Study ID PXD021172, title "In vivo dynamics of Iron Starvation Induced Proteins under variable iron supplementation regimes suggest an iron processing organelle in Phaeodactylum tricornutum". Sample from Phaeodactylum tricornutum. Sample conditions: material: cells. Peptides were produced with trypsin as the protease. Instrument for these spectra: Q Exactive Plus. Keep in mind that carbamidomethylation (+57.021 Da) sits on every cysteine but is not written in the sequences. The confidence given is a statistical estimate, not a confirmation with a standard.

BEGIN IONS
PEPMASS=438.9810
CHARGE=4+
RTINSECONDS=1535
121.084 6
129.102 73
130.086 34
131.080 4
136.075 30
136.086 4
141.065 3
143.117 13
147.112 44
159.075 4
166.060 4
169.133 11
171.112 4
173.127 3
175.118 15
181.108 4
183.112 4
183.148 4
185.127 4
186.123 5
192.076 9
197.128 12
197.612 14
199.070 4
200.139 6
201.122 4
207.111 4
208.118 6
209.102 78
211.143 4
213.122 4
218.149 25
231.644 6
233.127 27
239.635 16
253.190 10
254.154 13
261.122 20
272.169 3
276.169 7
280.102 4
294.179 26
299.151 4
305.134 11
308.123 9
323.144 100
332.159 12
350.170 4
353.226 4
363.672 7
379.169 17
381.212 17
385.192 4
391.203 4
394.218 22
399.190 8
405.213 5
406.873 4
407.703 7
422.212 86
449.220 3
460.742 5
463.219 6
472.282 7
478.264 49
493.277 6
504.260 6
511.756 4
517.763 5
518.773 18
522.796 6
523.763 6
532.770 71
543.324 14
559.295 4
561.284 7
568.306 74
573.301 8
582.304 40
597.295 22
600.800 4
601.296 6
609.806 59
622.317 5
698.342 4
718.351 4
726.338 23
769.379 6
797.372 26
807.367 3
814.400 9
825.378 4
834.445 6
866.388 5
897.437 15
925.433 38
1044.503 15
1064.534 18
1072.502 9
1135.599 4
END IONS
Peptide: AHNVIPVREDEAQFK
Probability correct: 99%
Other contenders: n/a
Elemental formula: C77H121N23O24; Calculated mass: 1751.8955 Da; Mass error: -0.3 ppm; Matched intensity: 41%; Bonds covered: 10 of 14; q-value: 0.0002; Neutral mass: 1751.895 Da; Order taken from the database: A1-H2, V7-R8, E9-D10, A12-Q13
Identified fragments: 129.102: y1-H2O, 130.086: y1-NH3, 147.112: y1, 181.108: a2, 209.102: b2, 276.169: y2-H2O, 294.179: y2, 305.134: b3-H2O, 323.144: b3, 353.226: int PVR, 394.218: a4, 405.213: y3-NH3, 406.873: y10^3+, 422.212: b4, 493.277: y4, 561.284: y9^2+, 597.295: int PVRED, 600.800: y10-H2O^2+, 601.296: y10-NH3^2+, 609.806: y10^2+, 622.317: y5, 726.338: int PVREDE, 866.388: y7